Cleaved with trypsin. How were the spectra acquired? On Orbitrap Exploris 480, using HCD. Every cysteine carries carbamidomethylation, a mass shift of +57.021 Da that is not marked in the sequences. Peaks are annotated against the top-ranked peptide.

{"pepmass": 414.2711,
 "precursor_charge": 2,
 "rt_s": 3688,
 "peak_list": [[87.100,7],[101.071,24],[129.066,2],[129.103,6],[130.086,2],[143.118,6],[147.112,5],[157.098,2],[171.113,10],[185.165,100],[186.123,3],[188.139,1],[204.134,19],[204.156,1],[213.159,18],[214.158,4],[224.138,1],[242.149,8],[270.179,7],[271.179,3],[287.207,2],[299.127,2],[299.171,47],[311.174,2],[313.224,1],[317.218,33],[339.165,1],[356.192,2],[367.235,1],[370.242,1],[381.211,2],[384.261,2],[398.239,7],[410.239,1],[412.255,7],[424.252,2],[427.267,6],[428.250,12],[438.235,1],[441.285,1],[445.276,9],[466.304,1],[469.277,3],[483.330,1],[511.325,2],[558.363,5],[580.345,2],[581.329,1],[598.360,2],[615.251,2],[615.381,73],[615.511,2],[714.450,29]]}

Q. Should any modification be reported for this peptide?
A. No, nothing to report.

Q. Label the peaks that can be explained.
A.
y1 +K	147.112
y2 +G	204.134
y3 +L	317.218
y4 +Q	445.276
y5 +L	558.363
y6 +G	615.381
y7 +V	714.450
b2 +IV	213.159
b3 +G	270.179
b5 +LQ	511.325
y1-H2O	129.103
y1-NH3	130.086
y2-H2O	186.123
y4-H2O	427.267
y4-NH3	428.250
y6-NH3	598.360
a2	185.165
a5	483.330
internal-GL-CO	143.118
internal-VG	157.098
internal-GL	171.113
internal-LQ	242.149
internal-GLQ	299.171
internal-VGLQ	398.239
internal-GLQL	412.255
Q immonium	101.071

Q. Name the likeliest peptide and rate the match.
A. IVGLQLGK
P(correct): 99%
Other contenders: nothing close